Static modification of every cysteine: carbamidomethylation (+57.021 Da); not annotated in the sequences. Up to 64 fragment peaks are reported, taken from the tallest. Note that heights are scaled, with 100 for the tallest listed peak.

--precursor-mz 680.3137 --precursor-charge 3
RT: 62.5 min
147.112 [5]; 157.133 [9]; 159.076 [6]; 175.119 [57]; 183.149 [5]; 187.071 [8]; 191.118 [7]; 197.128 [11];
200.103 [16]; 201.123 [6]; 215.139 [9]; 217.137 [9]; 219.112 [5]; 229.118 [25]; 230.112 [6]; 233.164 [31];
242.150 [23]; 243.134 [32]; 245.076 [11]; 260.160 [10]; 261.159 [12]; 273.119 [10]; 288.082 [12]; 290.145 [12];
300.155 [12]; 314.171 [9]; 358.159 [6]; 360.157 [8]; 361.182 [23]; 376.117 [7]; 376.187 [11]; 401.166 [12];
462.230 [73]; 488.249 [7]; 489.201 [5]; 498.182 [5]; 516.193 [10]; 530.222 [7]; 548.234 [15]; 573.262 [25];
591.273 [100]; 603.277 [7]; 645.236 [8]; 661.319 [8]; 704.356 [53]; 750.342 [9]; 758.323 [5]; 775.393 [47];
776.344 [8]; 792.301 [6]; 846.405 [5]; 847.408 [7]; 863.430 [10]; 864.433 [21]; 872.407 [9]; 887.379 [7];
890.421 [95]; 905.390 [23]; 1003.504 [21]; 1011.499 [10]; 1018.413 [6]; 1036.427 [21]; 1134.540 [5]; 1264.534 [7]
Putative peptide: FLDGDLDEMIDALETADR
Certainty: 0.99
PTMs: none; Theoretical neutral mass: 2037.9201 Da; Bond coverage: 15 of 17; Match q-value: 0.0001; From protein: Peptide chain release factor 1 (prfA, B5Y8S6); Species: Coprothermobacter proteolyticus; Neutral mass: 2037.919 Da
Marked peaks: 159.076 = DA-CO internal | 175.119 = y1 | 187.071 = DA internal | 201.123 = LD-CO internal | 215.139 = LE-CO internal | 229.118 = LD internal | 233.164 = a2 | 243.134 = LE internal | 245.076 = DE internal | 261.159 = b2 | 273.119 = y2-NH3 | 288.082 = DGD internal | 290.145 = y2 | 300.155 = IDA internal | 314.171 = ALE internal | 358.159 = LDE internal | 360.157 = MID internal | 361.182 = y3 | 376.117 = DEM internal | 376.187 = b3 | 401.166 = LDGD internal | 462.230 = y4 | 489.201 = LDEM internal | 530.222 = b5-H2O | 548.234 = b5 | 573.262 = y5-H2O | 591.273 = y5 | 661.319 = b6 | 704.356 = y6 | 775.393 = y7 | 776.344 = b7 | 872.407 = y8-H2O | 887.379 = b8-H2O | 890.421 = y8 | 905.390 = b8 | 1003.504 = y9 | 1018.413 = b9-H2O | 1036.427 = b9 | 1134.540 = y10 | 1264.534 = b11

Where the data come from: Sample conditions: organism: SEM1b microbial consortium (Ruminiclostridium thermocellum, Coprothermobacter proteolyticus, Methanothermobacter thermautotrophicus and others); material: cells from culture; medium: spruce cellulose medium; time: 18 h. The proteins underwent trypsin digestion. Fragment spectra were generated by HCD and measured on Q Exactive.